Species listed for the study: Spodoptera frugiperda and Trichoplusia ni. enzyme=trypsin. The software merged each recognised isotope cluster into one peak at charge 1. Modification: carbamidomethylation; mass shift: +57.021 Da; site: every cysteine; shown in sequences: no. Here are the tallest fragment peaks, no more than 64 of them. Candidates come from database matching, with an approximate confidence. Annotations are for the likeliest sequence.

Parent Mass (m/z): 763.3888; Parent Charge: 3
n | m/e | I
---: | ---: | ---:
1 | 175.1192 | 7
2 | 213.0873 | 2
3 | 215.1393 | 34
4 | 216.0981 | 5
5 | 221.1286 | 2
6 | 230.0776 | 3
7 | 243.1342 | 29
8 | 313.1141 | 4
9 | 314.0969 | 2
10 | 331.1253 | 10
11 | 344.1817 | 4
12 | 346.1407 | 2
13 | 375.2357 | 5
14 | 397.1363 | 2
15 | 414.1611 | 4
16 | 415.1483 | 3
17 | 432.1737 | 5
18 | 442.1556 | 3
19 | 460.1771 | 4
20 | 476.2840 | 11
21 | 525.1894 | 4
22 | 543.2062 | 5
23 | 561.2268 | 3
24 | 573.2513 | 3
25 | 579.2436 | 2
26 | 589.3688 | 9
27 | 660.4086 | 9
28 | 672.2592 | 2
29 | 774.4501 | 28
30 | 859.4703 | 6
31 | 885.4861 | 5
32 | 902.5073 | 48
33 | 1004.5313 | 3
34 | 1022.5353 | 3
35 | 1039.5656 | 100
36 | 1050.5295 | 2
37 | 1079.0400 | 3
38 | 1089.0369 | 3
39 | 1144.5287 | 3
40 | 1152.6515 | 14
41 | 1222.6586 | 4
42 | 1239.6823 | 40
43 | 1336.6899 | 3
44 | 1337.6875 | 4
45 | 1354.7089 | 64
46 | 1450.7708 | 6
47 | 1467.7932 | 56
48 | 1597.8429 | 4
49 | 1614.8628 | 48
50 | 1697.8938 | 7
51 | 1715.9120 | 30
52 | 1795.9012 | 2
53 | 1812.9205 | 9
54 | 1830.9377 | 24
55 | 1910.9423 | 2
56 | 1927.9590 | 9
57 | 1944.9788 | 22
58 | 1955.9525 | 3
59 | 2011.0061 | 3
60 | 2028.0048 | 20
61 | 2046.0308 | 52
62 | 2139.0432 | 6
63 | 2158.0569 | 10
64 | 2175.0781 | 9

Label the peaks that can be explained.
- 175.1192: y1
- 375.2357: y3
- 476.2840: y4
- 589.3688: y5
- 660.4086: y6
- 774.4501: y7
- 902.5073: y8
- 1039.5656: y9
- 1152.6515: y10
- 1239.6823: y11
- 1354.7089: y12
- 1467.7932: y13
- 1614.8628: y14
- 1715.9120: y15
- 1830.9377: y16
- 1944.9788: y17
- 2046.0308: y18
- 2175.0781: y19
- 243.1342: b2
- 344.1817: b3
- 573.2513: b5
- 885.4861: y8-NH3
- 1022.5353: y9-NH3
- 1222.6586: y11-NH3
- 1336.6899: y12-H2O
- 1337.6875: y12-NH3
- 1450.7708: y13-NH3
- 1597.8429: y14-NH3
- 1697.8938: y15-H2O
- 1812.9205: y16-H2O
- 1927.9590: y17-NH3
- 2028.0048: y18-H2O
- 2158.0569: y19-NH3
- 1079.0400: y19-H2O^2+
- 215.1393: a2
- 216.0981: int(TN)
- 230.0776: int(ND)
- 313.1141: int(TND-H2O)
- 331.1253: int(TND)
- 432.1737: int(TNDT)

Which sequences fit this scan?
IETNDTFLDSIHQNAITSIR - 99%

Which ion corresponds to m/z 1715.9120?
The signal at m/z 1715.9120 is annotated y15: the last 15 residues (TFLDSIHQNAITSIR), charge 1+.